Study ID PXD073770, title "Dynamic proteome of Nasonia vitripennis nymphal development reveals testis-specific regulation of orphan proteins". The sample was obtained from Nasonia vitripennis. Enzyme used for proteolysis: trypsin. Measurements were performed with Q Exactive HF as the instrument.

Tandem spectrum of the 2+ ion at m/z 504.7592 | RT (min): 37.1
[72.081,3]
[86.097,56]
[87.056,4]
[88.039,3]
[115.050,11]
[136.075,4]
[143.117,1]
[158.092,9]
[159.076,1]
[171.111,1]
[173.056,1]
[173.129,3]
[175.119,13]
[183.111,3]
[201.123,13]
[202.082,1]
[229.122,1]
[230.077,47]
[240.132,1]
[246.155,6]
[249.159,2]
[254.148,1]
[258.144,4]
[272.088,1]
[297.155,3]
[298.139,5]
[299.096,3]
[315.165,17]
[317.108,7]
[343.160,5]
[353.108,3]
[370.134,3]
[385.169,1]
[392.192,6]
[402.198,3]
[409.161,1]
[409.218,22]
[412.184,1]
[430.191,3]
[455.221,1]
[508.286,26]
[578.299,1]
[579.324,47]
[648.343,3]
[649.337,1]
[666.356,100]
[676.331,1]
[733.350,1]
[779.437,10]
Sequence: GGDLSAVYAR
Conf.: confident
Chemical formula: C43H69N13O15; Share of listed intensity explained: 92%; Backbone bonds with an ion: 8 of 9; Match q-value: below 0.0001; Precursor neutral mass: 1007.504 Da; Residues the ladder does not order: none
Fragment annotation: {"y1": 175.119, "y2": 246.155, "y3": 409.218, "y4": 508.286, "y5": 579.324, "y6": 666.356, "y7": 779.437, "b2": 115.050, "b3": 230.077, "b4": 343.160, "b5": 430.191, "y1-NH3": 158.092, "y3-NH3": 392.192, "y6-H2O": 648.343, "b5-H2O": 412.184, "a2": 87.056, "a3": 202.082, "a4": 315.165, "a5": 402.198, "AV-CO internal": 143.117, "SA internal": 159.076, "AV internal": 171.111, "GD internal": 173.056, "LS-CO internal": 173.129, "LS-H2O internal": 183.111, "LS internal": 201.123, "SAV-H2O internal": 240.132, "SAV internal": 258.144, "Imm-V": 72.081, "Imm-L/I": 86.097, "Imm-D": 88.039, "Imm-Y": 136.075}